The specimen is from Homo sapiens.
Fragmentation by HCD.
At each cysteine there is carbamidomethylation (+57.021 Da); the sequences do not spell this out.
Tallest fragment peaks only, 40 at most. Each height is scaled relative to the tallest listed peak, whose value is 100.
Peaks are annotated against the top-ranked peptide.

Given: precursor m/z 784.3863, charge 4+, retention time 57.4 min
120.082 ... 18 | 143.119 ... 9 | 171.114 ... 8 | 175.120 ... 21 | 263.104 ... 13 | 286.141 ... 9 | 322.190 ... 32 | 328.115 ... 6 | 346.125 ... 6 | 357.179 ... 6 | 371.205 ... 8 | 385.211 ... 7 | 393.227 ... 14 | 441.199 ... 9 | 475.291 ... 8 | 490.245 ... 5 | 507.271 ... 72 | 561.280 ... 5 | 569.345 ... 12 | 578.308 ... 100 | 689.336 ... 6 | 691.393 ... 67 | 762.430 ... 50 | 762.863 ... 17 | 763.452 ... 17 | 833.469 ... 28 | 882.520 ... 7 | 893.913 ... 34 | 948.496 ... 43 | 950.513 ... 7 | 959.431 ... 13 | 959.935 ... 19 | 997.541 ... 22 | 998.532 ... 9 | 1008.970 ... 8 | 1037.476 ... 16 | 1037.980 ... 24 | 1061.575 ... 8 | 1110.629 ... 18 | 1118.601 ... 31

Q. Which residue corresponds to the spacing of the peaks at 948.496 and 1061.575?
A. The step is 113.079; leucine or isoleucine (L/I) has residue mass 113.084 and matches it.

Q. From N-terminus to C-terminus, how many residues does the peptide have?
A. Residue count: 28.

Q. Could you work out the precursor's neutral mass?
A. Mass (neutral) 3133.516 Da, computed as (m/z − 1.00728) × 4.

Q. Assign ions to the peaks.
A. 175.120 = y1 | 322.190 = y2 | 393.227 = y3 | 507.271 = y4 | 578.308 = y5 | 691.393 = y6 | 762.430 = y7 | 833.469 = y8 | 948.496 = y9 | 1061.575 = y10 | 1118.601 = y11 | 371.205 = b3 | 569.345 = b5 | 762.863 = b13(2+) | 893.913 = b15(2+) | 959.431 = b16(2+) | 1008.970 = b17(2+) | 1037.476 = b18(2+) | 490.245 = y4-NH3 | 561.280 = y5-NH3 | 689.336 = b12-H2O(2+) | 143.119 = internal GI-CO | 171.114 = internal GI | 263.104 = internal FD | 286.141 = internal GID | 357.179 = internal GIDA | 385.211 = internal VGID | 120.082 = F immonium | 959.935 = b16(2+) 13C | 1037.980 = b18(2+) 13C

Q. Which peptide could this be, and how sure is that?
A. RVDVVHMDENSLEFDMVGIDAAIANAFR - 99%

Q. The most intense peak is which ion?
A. m/z 578.308 is identified as y5, representing the last 5 residues (ANAFR), charge 1+.

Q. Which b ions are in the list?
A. b3, b5, b13, b15, b16, b17 and b18.

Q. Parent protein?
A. DNA-directed RNA polymerases I and III subunit RPAC1 (POLR1C, O15160), residues 50 to 77.